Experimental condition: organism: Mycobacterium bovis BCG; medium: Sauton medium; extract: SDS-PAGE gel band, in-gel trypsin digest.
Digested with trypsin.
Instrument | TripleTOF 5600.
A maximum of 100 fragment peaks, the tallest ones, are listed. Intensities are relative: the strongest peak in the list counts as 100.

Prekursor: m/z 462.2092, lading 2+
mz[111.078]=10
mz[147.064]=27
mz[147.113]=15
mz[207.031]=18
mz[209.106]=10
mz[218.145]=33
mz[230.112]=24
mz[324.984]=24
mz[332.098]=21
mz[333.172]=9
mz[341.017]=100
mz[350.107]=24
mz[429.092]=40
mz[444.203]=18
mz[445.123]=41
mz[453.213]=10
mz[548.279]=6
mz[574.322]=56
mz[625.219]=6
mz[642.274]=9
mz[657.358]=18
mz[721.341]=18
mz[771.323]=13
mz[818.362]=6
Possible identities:
#1 DSM[Oxidation]LQDAK - 95%
PTMs: oxidation on M3; Formula: C36H62N10O16S; Precursor error: -3.0 ppm; Matched intensity: 32%; Bond coverage: 4 of 7; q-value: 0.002; Neutral mass: 922.404 Da; Order not shown by the fragments: D1-S2, L4-Q5, D6-A7
Ions assigned: 574.322 y5, 350.107 b3, 444.203 y4-NH3, 657.358 y6-CH4SO, 721.341 y6, 147.113 y1, 453.213 prec-H2O²⁺, 333.172 y3, 642.274 b6-CH4SO